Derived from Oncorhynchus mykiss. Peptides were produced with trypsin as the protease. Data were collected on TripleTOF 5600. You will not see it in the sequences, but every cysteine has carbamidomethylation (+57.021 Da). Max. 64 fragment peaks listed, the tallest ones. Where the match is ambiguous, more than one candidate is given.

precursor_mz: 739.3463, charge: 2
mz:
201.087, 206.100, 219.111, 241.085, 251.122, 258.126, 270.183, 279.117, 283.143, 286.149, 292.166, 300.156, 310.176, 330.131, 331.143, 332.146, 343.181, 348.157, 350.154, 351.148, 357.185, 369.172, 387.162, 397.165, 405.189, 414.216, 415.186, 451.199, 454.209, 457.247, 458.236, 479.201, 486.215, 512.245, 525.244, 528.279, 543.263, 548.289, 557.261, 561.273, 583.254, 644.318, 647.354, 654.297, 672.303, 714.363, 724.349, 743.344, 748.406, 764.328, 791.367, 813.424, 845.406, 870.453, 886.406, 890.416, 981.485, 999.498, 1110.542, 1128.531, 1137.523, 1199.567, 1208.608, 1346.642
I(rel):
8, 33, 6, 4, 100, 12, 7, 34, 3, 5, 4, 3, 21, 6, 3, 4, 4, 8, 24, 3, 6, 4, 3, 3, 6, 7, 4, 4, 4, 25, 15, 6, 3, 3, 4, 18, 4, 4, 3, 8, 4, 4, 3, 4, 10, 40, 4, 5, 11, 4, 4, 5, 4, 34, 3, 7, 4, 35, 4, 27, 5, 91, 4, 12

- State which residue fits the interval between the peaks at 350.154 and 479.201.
  Delta = 129.047; match: glutamate (E) (residue mass 129.043).

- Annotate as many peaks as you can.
  310.176,y(2)
457.247,y(3)
528.279,y(4)
714.363,y(5)
813.424,y(6)
870.453,y(7)
999.498,y(8)
1128.531,y(9)
1199.567,y(10)
1346.642,y(11)
279.117,b(2)
350.154,b(3)
479.201,b(4)
764.328,b(7)
292.166,y(2)-H2O
981.485,y(8)-H2O
1110.542,y(9)-H2O
332.146,b(3)-H2O
251.122,a(2)
451.199,a(4)
201.087,int. AE
219.111,int. FA
258.126,int. WA
330.131,int. AEE
348.157,int. FAE
414.216,int. GVWA
415.186,int. EEGV

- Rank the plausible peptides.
  1. MFAEEGVWAFYK | 99%

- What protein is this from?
  Solute carrier family 25 member 3 (GSONMT00071260001, A0A060WIS0), residues 288 to 299; the same sequence is also encoded elsewhere (other genes: 5).